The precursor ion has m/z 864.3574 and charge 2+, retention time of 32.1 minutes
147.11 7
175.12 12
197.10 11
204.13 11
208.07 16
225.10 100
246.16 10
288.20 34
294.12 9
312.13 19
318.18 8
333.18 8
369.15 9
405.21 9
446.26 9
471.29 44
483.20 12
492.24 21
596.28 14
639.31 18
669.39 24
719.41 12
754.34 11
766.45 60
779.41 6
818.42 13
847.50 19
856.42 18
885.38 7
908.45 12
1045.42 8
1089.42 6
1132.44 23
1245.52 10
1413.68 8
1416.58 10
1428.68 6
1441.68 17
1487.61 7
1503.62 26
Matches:
#1 SHSGNISC[Carbamidomethyl]MDFSSNGK (prob. 99%)
PTMs: carbamidomethylation on C8; Molecular formula: C68H106N22O27S2; Error: -2.1 ppm
Interpreted peaks: y1 (147.11) | y2 (204.13) | y3 (318.18) | y4 (405.21) | y5 (492.24) | y6 (639.31) | y7 (754.34) | y8 (885.38) | y9 (1045.42) | y10 (1132.44) | y11 (1245.52) | y13 (1416.58) | y14 (1503.62) | b2 (225.10) | b3 (312.13) | b4 (369.15) | b5 (483.20) | b6 (596.28) | b10 (1089.42) | b3-H2O (294.12) | a2 (197.10)

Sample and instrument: Derived from Homo sapiens. The sample: material: retinal pigment epithelium, organelle-enriched fraction; clinical group: no AMD (Minnesota Grading System stage 1). Peptides were generated by digestion with trypsin. Tandem mass spectra were obtained on Orbitrap Fusion Lumos.